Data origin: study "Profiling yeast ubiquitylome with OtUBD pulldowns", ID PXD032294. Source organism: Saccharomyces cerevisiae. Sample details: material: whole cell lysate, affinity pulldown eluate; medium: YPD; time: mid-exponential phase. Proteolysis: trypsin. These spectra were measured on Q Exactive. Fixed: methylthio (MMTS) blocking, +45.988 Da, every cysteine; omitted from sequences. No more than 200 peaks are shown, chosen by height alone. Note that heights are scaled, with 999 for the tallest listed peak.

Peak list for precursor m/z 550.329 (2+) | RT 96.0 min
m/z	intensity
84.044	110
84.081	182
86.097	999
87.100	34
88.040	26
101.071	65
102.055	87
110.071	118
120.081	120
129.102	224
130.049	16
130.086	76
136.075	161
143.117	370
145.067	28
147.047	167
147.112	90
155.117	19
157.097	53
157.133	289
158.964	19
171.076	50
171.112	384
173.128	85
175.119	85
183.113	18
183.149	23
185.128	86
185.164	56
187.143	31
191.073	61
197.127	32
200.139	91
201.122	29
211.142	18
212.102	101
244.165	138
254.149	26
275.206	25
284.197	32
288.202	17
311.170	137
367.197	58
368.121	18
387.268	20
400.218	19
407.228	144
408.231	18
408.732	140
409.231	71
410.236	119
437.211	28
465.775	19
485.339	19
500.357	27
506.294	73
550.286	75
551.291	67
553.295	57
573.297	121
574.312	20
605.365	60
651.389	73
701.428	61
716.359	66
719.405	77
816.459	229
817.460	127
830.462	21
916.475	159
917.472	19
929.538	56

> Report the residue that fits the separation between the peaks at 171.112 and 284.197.
The step is 113.085; leucine or isoleucine (L/I) has residue mass 113.084 and matches it.

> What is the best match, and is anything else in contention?
AVLPNVVYPK
Confidence: confident

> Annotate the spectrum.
{"147.112": "y1", "244.165": "y2", "407.228": "y3", "506.294": "y4", "605.365": "y5", "719.405": "y6", "816.459": "y7", "408.732": "y7²⁺", "929.538": "y8", "171.112": "b2", "284.197": "b3", "129.102": "y1-H2O", "130.086": "y1-NH3", "400.218": "y7-NH3²⁺", "143.117": "a2", "183.149": "internal-LP-CO", "211.142": "internal-LP", "212.102": "internal-PN", "311.170": "internal-PNV", "410.236": "internal-PNVV", "573.297": "internal-PNVVY", "84.081": "immonium K-NH3", "86.097": "immonium L/I", "136.075": "immonium Y", "87.100": "immonium L/I M+1", "408.231": "y3 M+1", "409.231": "y7²⁺ M+1", "817.460": "y7 M+1"}